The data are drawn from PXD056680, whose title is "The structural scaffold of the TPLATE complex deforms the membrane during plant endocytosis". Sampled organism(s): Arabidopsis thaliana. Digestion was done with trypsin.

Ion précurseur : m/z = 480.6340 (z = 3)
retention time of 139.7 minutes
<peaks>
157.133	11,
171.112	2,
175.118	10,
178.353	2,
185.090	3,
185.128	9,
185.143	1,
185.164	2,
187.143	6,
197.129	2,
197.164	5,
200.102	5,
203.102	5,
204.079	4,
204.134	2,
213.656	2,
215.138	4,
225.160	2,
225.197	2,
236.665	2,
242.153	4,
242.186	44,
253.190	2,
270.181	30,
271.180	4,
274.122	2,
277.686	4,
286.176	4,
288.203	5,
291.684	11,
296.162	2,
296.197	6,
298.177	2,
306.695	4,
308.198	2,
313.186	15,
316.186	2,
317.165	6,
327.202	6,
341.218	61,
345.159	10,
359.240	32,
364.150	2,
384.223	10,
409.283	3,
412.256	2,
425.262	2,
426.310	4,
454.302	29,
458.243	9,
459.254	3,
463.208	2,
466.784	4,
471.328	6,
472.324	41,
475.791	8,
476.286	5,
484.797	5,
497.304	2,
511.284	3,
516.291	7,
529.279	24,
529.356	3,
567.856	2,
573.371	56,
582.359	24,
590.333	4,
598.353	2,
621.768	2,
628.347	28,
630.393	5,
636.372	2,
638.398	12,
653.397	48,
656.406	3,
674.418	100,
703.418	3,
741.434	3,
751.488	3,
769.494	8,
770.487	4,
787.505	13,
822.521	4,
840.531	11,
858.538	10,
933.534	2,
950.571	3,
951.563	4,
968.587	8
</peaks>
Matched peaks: 674.418 = y6 | 341.218 = b3 | 573.371 = y5 | 653.397 = b6 | 242.186 = a2 | 472.324 = y4 | 359.240 = y3 | 270.181 = b2 | 454.302 = b4 | 582.359 = b5 | 313.186 = internal AIQ | 787.505 = y7 | 840.531 = y8-H2O | 157.133 = internal AI-CO | 384.223 = internal AIQA | 858.538 = y8 | 175.118 = y1 | 185.128 = internal AI | 769.494 = y7-H2O | 187.143 = internal LT-CO | 484.797 = y9-H2O^2 | 203.102 = internal TT | 288.203 = y2 | 200.102 = internal QA | 271.180 = y2-NH3 | 215.138 = internal LT | 286.176 = internal ALT | 426.310 = a4 | 950.571 = b9-H2O | 185.090 = internal TT-H2O | 656.406 = y6-H2O | 298.177 = internal LTT-H2O | 636.372 = b6-NH3 | 316.186 = internal LTT | 236.665 = y4^2 | 412.256 = internal VAIQ | 197.129 = internal LT-H2O | 171.112 = b1
Match: [Carbamidomethyl]-IVAIQALTTIAIR
Match confidence: good
Other possibilities: nothing close
Modifications: carbamidomethylation on the N-terminus; Molecular formula: C65H118N18O18; Monoisotopic mass: 1438.8871 Da; Share of listed intensity explained: 71%; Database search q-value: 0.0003; Order not fixed by the main ion series: none